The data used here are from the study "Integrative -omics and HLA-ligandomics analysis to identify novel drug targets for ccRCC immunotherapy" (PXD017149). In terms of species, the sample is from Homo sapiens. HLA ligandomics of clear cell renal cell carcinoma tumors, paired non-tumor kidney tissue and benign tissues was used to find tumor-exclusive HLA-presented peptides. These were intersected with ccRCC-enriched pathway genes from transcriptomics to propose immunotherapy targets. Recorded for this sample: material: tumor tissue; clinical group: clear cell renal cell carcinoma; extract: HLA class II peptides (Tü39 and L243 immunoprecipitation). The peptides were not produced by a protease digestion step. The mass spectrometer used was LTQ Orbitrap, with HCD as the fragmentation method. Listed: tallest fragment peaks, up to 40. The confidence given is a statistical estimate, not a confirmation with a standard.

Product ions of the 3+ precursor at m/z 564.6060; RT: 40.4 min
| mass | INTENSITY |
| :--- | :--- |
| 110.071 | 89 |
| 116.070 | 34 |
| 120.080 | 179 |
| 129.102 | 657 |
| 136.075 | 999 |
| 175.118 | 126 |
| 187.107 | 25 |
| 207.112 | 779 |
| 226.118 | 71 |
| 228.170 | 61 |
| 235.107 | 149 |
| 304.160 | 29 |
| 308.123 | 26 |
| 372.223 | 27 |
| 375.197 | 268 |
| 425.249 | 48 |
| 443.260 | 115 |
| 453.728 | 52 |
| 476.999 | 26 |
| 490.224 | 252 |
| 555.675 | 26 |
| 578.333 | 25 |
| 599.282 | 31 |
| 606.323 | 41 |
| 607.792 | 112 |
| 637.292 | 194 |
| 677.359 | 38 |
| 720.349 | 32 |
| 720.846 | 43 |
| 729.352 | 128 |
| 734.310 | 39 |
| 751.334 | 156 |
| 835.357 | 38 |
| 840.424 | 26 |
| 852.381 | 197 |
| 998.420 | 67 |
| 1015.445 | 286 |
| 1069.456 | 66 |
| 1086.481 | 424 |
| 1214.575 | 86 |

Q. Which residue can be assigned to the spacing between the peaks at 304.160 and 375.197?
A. The interval measures 71.037 and matches alanine (A), residue mass 71.037.

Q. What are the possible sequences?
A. AYGSVKAYTNFDAER, confident

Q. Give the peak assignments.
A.
y(1) 175.118
y(2) 304.160
y(3) 375.197
y(4) 490.224
y(5) 637.292
y(6) 751.334
y(7) 852.381
y(8) 1015.445
y(9) 1086.481
y(10) 1214.575
y(10)^2+ 607.792
y(13)^2+ 729.352
b(2) 235.107
b(6) 606.323
b(7) 677.359
b(8) 840.424
y(6)-NH3 734.310
y(7)-NH3 835.357
y(8)-NH3 998.420
y(9)-NH3 1069.456
y(10)-NH3^2+ 599.282
y(13)-H2O^2+ 720.349
y(13)-NH3^2+ 720.846
a(2) 207.112
SV internal 187.107
VK internal 228.170
YGS internal 308.123
GSVK internal 372.223
Imm-F 120.080
Imm-Y 136.075